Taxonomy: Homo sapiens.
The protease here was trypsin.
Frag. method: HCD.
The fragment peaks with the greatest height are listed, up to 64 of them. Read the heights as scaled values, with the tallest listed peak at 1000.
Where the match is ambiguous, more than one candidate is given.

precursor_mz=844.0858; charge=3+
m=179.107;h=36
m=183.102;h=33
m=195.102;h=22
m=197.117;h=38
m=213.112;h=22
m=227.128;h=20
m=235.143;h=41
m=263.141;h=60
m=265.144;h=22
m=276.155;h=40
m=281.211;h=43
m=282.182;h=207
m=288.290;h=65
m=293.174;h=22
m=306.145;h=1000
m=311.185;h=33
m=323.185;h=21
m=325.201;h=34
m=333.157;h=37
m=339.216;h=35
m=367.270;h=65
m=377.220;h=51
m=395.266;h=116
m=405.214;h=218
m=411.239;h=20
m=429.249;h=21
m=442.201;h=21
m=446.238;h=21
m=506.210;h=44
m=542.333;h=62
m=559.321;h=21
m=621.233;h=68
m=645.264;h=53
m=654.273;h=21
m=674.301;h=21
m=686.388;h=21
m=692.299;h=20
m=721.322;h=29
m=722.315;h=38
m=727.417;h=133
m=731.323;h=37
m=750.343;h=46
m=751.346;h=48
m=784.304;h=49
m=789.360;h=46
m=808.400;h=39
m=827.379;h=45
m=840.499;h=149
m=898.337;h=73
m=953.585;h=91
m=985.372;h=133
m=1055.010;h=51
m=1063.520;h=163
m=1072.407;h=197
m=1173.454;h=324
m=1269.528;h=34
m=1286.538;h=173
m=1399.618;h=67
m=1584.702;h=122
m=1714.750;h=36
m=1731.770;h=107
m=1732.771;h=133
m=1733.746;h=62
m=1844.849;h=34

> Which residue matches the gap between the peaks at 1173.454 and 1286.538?
Gap: 113.084 | Match: leucine or isoleucine (L/I) | Residue mass: 113.084

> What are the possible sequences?
#1 [Carbamyl]-VYVPALIFGQLLTSSNYDDDEK (near certain)

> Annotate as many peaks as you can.
ion	m/z
y2+	276.16
y4+	506.21
y5+	621.23
y6+	784.30
y7+	898.34
y8+	985.37
y9+	1072.41
y10+	1173.45
y11+	1286.54
y12+	1399.62
y14+	1584.70
y15+	1731.77
y16+	1844.85
y19++	1063.52
b2+	306.15
b3+	405.21
b6+	686.39
y15-NH3+	1714.75
y19-NH3++	1055.01
a3+	377.22
internal YV-CO	235.14
internal YV	263.14
internal PAL	282.18
internal FGQ	333.16
internal PALI	395.27
internal IFGQ	446.24
internal PALIF	542.33
y15+ isotope	1732.77

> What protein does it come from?
DNA topoisomerase 2-beta (TOP2B, Q02880), residues 156 to 177.

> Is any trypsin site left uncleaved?
None present.